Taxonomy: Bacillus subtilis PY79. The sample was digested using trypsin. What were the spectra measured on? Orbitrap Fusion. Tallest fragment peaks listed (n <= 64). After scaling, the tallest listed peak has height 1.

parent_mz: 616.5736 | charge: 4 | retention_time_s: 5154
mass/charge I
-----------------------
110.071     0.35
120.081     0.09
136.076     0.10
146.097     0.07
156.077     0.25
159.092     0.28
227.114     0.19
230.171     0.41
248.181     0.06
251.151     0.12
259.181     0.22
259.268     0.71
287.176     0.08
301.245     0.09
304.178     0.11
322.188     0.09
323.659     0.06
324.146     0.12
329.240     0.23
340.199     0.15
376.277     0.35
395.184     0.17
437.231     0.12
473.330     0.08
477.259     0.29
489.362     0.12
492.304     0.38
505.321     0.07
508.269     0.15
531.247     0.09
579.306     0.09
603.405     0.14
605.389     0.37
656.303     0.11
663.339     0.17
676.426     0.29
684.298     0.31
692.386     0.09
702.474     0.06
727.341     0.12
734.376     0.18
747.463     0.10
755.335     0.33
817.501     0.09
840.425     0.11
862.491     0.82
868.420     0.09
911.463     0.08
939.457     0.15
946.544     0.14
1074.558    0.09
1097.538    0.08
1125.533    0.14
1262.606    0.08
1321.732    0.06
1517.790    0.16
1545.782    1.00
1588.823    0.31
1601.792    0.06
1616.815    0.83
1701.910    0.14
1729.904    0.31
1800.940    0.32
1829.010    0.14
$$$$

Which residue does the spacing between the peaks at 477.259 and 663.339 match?
A difference of 186.080 is observed; it matches tryptophan (W), residue mass 186.079.

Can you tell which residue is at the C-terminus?
Residue: histidine (H).

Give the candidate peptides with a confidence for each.
(tmt)-VYLAADPDREGEAIAWHLAH
How sure: high, 99%
Could also be: -

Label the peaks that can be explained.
[(110.071, "imm. H"), (136.076, "imm. Y"), (156.077, "y1"), (159.092, "imm. W"), (227.114, "y2"), (230.171, "whole tag"), (251.151, "int HL"), (301.245, "a1"), (322.188, "y3-H2O"), (324.146, "int WH"), (329.240, "b1"), (340.199, "y3"), (395.184, "int AWH"), (437.231, "int WHL"), (477.259, "y4"), (492.304, "b2"), (508.269, "int IAWH"), (605.389, "b3"), (663.339, "y5"), (676.426, "b4"), (684.298, "int PDREGE"), (734.376, "y6"), (747.463, "b5"), (862.491, "b6"), (1517.790, "a12"), (1545.782, "b12"), (1588.823, "a13"), (1601.792, "y14"), (1616.815, "b13"), (1701.910, "a14"), (1729.904, "b14"), (1800.940, "b15")]